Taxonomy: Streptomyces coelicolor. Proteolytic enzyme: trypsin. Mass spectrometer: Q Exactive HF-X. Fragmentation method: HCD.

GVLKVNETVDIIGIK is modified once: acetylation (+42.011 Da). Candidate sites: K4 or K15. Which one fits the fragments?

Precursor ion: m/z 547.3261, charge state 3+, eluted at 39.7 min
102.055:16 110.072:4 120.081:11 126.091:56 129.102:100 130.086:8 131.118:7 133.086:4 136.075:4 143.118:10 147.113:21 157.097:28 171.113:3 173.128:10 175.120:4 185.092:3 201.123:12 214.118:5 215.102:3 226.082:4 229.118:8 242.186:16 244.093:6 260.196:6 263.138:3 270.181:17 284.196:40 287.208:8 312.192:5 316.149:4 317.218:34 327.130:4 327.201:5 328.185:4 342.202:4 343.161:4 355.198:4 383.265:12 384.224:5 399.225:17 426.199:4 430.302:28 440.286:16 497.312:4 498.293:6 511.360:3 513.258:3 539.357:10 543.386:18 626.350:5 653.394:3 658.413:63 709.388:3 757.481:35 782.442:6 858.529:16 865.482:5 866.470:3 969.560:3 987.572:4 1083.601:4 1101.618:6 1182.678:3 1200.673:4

site: K4 | peptide: GVLK[Acetyl]VNETVDIIGIK. y3 at 317.218, y6 at 658.413 and y7 at 757.481: consistent with K4, not with K15.

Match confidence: 99%
Fragment matches:
- 102.055: imm(E)
- 126.091: imm(K(ac)-NH3)
- 129.102: a2
- 130.086: y1-NH3
- 143.118: imm(K(ac))
- 147.113: y1
- 157.097: b2
- 171.113: int. IG
- 173.128: int. TV-CO
- 201.123: int. TV
- 214.118: int. VN
- 215.102: int. VD
- 226.082: int. NE-H2O
- 229.118: int. DI
- 242.186: a3
- 244.093: int. NE
- 260.196: y2
- 270.181: b3
- 284.196: int. LK[Acetyl]
- 316.149: int. TVD
- 317.218: y3
- 327.201: b6++
- 328.185: int. VDI
- 342.202: int. DII
- 343.161: int. VNE
- 383.265: int. VLK[Acetyl]
- 384.224: int. K[Acetyl]VN
- 399.225: int. DIIG
- 430.302: y4
- 440.286: b4
- 497.312: int. LK[Acetyl]VN
- 511.360: a5
- 539.357: b5
- 543.386: y5
- 653.394: b6
- 658.413: y6
- 757.481: y7
- 782.442: b7
- 858.529: y8
- 865.482: b8-H2O
- 969.560: y9-H2O
- 987.572: y9
- 1083.601: y10-H2O
- 1101.618: y10
- 1182.678: y11-H2O
- 1200.673: y11